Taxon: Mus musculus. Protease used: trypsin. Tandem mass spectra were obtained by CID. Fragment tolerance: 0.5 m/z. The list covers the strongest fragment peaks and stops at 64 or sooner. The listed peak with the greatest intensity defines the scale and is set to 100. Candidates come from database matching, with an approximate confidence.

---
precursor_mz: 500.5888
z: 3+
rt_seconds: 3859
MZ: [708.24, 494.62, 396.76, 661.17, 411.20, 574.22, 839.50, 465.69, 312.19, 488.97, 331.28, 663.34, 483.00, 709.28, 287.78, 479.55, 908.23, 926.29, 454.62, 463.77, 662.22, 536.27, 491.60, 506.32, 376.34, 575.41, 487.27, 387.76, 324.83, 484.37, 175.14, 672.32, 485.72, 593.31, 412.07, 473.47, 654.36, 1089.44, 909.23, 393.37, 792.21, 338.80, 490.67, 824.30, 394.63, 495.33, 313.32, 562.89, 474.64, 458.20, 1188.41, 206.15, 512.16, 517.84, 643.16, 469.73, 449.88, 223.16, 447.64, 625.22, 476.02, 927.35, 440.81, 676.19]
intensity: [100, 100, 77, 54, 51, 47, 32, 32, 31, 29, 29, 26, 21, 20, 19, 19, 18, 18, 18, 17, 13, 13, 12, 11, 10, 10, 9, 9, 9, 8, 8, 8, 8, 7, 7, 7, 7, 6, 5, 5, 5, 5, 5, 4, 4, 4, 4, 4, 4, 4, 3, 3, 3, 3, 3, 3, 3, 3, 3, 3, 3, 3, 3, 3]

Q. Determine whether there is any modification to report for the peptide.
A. Affirmative: a TMT 6/10/11-plex tag on the N-terminus.

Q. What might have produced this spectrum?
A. (+229.16)-YLSDMSYVHR 0.99

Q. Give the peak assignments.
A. 175.14: y1, 206.15: y3++, 287.78: y4++, 312.19: y2, 331.28: y5++, 387.76: y6-H2O++, 396.76: y6++, 411.20: y3, 412.07: y3 isotope, 454.62: y7++ or b6-H2O++, 463.77: b6++, 494.62: parent-H2O+++, 506.32: b2, 536.27: b7-H2O++, 574.22: y4, 575.41: y4 isotope, 593.31: b3, 654.36: b9-H2O++, 661.17: y5, 662.22: y5 isotope, 663.34: b9++, 708.24: b4, 709.28: b4 isotope, 792.21: y6, 839.50: b5, 926.29: b6, 927.35: b6 isotope, 1089.44: b7, 1188.41: b8

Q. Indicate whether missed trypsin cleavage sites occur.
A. Zero.